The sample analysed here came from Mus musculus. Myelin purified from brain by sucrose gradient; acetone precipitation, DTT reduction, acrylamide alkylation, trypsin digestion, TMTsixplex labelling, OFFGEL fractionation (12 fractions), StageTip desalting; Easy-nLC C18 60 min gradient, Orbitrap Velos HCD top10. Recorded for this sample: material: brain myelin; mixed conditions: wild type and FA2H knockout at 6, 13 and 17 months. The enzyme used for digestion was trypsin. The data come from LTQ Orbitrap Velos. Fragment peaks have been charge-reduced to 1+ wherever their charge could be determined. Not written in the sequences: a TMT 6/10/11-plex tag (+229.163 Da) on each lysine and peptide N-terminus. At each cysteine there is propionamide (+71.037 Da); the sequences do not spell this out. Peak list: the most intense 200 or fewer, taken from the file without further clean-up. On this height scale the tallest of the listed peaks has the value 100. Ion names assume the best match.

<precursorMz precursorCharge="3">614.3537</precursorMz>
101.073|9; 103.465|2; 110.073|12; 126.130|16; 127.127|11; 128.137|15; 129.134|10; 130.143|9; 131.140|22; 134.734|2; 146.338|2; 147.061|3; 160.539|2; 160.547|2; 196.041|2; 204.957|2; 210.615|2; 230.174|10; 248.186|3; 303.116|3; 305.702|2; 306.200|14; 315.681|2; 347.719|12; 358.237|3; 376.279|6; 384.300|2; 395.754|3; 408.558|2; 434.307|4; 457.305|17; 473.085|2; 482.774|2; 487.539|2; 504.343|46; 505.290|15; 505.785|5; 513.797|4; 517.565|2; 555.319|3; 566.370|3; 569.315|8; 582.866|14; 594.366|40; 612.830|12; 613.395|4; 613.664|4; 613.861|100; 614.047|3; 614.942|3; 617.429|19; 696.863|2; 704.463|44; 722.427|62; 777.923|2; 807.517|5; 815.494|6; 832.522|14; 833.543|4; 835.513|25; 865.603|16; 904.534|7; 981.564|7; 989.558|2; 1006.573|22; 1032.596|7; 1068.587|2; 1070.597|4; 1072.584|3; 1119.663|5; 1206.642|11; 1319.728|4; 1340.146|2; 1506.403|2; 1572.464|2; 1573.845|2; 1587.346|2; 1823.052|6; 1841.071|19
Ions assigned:
376.279	y1
504.343	y3
617.429	y4
704.463	y5
832.522	y6
1006.573	y7
1119.663	y8
358.237	b2
457.305	b3
594.366	b4
722.427	b5
835.513	b6
505.290	b7++
569.315	b8++
815.494	y6-NH3
1206.642	b9-H2O
1319.728	b10-H2O
566.370	a4
807.517	a6
1841.071	precursor
303.116	int CQ
101.073	imm(Q)
110.073	imm(H)
230.174	cleaved tag
126.130	tag reporter
127.127	tag reporter
128.137	tag reporter
129.134	tag reporter
130.143	tag reporter
131.140	tag reporter
Interpretation: GAVHQLCQSLAGK
Certainty: very strong, 99%
Modified residues: only the fixed ones
Elemental formula: C74[13C]8H139N21[15N]2O22S
Calculated mass: 1840.0395 Da
Matched intensity: 63%
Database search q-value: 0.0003
From protein: Dihydropteridine reductase (Qdpr, Q8BVI4)
Position in protein: 152-164
Measured neutral mass: 1840.039 Da
Residues whose order the peaks leave open: G1-A2, A11-G12